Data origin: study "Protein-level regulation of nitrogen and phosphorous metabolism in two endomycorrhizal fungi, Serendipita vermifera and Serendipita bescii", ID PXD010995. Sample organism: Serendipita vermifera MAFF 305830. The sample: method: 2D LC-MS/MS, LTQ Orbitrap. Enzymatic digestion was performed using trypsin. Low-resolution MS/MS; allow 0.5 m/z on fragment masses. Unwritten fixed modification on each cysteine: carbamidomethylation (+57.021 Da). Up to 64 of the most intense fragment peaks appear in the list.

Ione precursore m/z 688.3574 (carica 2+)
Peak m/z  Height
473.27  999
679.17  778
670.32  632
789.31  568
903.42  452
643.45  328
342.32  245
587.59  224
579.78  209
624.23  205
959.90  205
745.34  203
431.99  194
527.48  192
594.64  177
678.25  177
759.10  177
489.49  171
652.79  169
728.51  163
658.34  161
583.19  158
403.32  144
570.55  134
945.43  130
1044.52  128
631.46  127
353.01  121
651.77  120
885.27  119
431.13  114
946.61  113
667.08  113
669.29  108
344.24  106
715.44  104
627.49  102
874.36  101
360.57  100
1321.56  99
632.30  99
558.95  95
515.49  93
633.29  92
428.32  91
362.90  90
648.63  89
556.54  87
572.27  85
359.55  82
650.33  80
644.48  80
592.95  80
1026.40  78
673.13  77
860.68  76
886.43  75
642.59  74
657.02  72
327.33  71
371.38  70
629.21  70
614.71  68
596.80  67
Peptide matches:
1) AFIVAESANPSNR, probability 99%
Modifications: none; Calculated mass: 1374.6892 Da; Mass error: +8.0 ppm; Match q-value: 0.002; From protein: Neutral ceramidase (M408DRAFT_328112, A0A0C2WWR4); Residues: 62-74; Organism: Serendipita vermifera; Neutral mass: 1374.700 Da; Residues whose order the peaks leave open: F2-I3, P10-R13
Explained peaks:
* 403.32 = a4
* 431.13 = b4
* 473.27 = y4
* 631.46 = b6
* 652.79 = y12²⁺
* 658.34 = y6
* 679.17 = parent-H2O²⁺
* 745.34 = y7
* 789.31 = b8
* 874.36 = y8
* 903.42 = b9
* 945.43 = y9
* 1026.40 = y10-H2O
* 1044.52 = y10